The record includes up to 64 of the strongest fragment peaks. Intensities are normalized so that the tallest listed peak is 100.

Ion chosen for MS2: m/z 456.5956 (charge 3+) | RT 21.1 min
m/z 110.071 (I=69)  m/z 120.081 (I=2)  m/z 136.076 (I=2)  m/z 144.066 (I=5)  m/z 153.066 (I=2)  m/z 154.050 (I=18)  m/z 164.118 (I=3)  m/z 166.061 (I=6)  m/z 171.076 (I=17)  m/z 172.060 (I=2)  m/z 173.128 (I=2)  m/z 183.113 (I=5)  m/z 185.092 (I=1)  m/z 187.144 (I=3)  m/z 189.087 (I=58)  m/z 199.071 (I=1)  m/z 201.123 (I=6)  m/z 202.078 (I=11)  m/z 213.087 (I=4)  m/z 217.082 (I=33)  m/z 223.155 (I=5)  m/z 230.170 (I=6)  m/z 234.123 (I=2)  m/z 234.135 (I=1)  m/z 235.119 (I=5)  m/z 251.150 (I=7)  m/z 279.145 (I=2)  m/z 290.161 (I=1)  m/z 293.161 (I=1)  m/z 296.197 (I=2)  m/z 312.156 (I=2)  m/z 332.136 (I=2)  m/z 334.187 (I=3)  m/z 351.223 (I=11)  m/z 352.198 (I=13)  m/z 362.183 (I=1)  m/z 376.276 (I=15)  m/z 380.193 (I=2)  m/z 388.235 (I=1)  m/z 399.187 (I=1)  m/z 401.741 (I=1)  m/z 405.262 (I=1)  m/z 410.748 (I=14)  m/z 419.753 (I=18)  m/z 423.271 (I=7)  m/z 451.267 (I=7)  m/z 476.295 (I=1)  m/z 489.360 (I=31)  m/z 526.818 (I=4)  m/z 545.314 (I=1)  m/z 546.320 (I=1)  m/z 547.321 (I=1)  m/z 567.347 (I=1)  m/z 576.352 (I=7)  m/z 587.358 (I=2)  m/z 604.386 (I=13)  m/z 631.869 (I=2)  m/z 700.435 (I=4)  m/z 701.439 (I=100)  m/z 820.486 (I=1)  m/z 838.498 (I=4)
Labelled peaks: 376.276 -> y1, 489.360 -> y2, 604.386 -> y3, 701.439 -> y4, 351.223 -> y4++, 838.498 -> y5, 419.753 -> y5++, 476.295 -> y6++, 526.818 -> y7++, 576.352 -> y8++, 217.082 -> b2, 587.358 -> y3-NH3, 820.486 -> y5-H2O, 410.748 -> y5-H2O++, 567.347 -> y8-H2O++, 631.869 -> y9-H2O++, 199.071 -> b2-H2O, 399.187 -> b4-H2O, 189.087 -> a2, 173.128 -> internal VT-CO, 183.113 -> internal VT-H2O, 185.092 -> internal PD-CO, 201.123 -> internal VT, 213.087 -> internal PD, 223.155 -> internal IH-CO, 235.119 -> internal HP, 251.150 -> internal IH, 334.187 -> internal TIH-H2O, 352.198 -> internal TIH, 451.267 -> internal VTIH, 110.071 -> immonium H, 230.170 -> whole tag
Interpretation: SEVTIHPDIK[TMT6plex]
Assignment confidence: 0.99
Formula: C58[13C]4H103N14[15N]O19
Precursor mass error: -0.7 ppm
Share of listed intensity explained: 81%
Precursor neutral mass: 1366.765 Da
Order not shown by the fragments: S1-E2

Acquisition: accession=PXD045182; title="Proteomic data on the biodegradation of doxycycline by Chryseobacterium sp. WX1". Source species: Chryseobacterium sp. P567. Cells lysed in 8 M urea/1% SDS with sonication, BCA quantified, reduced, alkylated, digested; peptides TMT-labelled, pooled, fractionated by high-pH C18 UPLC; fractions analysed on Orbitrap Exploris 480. The sample: strain: WX1; material: cells; time: 24 h; medium: doxycycline degradation medium. Peptides were produced with trypsin as the protease. Spectra from Orbitrap Exploris 480, fragmentation method HCD.